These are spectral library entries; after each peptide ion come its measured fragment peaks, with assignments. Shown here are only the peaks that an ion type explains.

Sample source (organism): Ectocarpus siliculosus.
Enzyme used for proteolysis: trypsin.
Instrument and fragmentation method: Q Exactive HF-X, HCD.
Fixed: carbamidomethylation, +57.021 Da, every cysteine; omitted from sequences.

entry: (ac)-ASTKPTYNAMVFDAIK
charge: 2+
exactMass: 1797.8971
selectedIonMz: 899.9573
peakList:
  - {mz: 129.10, intensity: 100, label: "y1-H2O"}
  - {mz: 1369.68, intensity: 72, label: "y12"}
  - {mz: 284.12, intensity: 33, label: "b3-H2O"}
  - {mz: 230.15, intensity: 26, label: "internal TK"}
  - {mz: 147.11, intensity: 13, label: "y1"}
  - {mz: 593.33, intensity: 10, label: "y5"}
  - {mz: 749.39, intensity: 9, label: "y13++"}
  - {mz: 331.23, intensity: 8, label: "y3"}
  - {mz: 260.20, intensity: 8, label: "y2"}
  - {mz: 302.13, intensity: 8, label: "b3"}
  - {mz: 488.74, intensity: 7, label: "b9++"}
  - {mz: 136.08, intensity: 7, label: "Imm-Y"}
  - {mz: 130.09, intensity: 6, label: "y1-NH3"}
  - {mz: 678.29, intensity: 6, label: "internal PTYNAM"}
  - {mz: 201.09, intensity: 6, label: "b2"}
  - {mz: 692.40, intensity: 6, label: "y6"}
  - {mz: 1008.51, intensity: 6, label: "y9"}
  - {mz: 446.26, intensity: 6, label: "y4"}
  - {mz: 212.14, intensity: 5, label: "internal TK-H2O"}
  - {mz: 823.44, intensity: 5, label: "y7"}
  - {mz: 1171.58, intensity: 5, label: "y10"}
  - {mz: 976.47, intensity: 5, label: "b9"}
  - {mz: 1272.63, intensity: 5, label: "y11"}
  - {mz: 547.25, intensity: 5, label: "internal PTYNA"}
  - {mz: 362.17, intensity: 5, label: "internal PTY"}
  - {mz: 1107.51, intensity: 5, label: "b10"}
  - {mz: 317.18, intensity: 5, label: "internal STK"}
  - {mz: 894.47, intensity: 4, label: "y8"}
  - {mz: 685.35, intensity: 4, label: "y12++"}
  - {mz: 1352.67, intensity: 4, label: "y12-NH3"}
  - {mz: 1351.67, intensity: 4, label: "y12-H2O"}
How sure: 99%

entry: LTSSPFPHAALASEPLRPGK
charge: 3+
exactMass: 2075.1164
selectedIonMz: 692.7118
peakList:
  - {mz: 667.43, intensity: 100, label: "y6"}
  - {mz: 722.41, intensity: 97, label: "y14++"}
  - {mz: 931.50, intensity: 96, label: "y18++"}
  - {mz: 187.14, intensity: 92, label: "a2"}
  - {mz: 844.47, intensity: 78, label: "y16++"}
  - {mz: 215.14, intensity: 71, label: "b2"}
  - {mz: 883.50, intensity: 44, label: "y8"}
  - {mz: 982.02, intensity: 43, label: "y19++"}
  - {mz: 954.54, intensity: 40, label: "y9"}
  - {mz: 197.13, intensity: 36, label: "b2-H2O"}
  - {mz: 1138.66, intensity: 33, label: "y11"}
  - {mz: 888.48, intensity: 29, label: "y17++ isotope"}
  - {mz: 1209.69, intensity: 28, label: "y12"}
  - {mz: 1067.62, intensity: 26, label: "y10"}
  - {mz: 334.22, intensity: 24, label: "y6++"}
  - {mz: 235.12, intensity: 24, label: "internal PH"}
  - {mz: 887.98, intensity: 23, label: "y17++"}
  - {mz: 284.16, intensity: 23, label: "b3-H2O"}
How sure: 99%

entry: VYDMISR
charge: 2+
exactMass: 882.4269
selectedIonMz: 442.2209
peakList:
  - {mz: 136.08, intensity: 100, label: "Imm-Y"}
  - {mz: 72.08, intensity: 94, label: "Imm-V"}
  - {mz: 86.10, intensity: 81, label: "Imm-L/I"}
  - {mz: 235.14, intensity: 59, label: "a2"}
  - {mz: 621.30, intensity: 51, label: "y5"}
  - {mz: 175.12, intensity: 30, label: "y1"}
  - {mz: 506.28, intensity: 26, label: "y4"}
  - {mz: 784.37, intensity: 10, label: "y6"}
  - {mz: 375.24, intensity: 8, label: "y3"}
  - {mz: 263.14, intensity: 7, label: "b2"}
  - {mz: 262.15, intensity: 6, label: "y2"}
  - {mz: 245.13, intensity: 5, label: "b2-H2O"}
  - {mz: 378.16, intensity: 5, label: "b3"}
How sure: 99%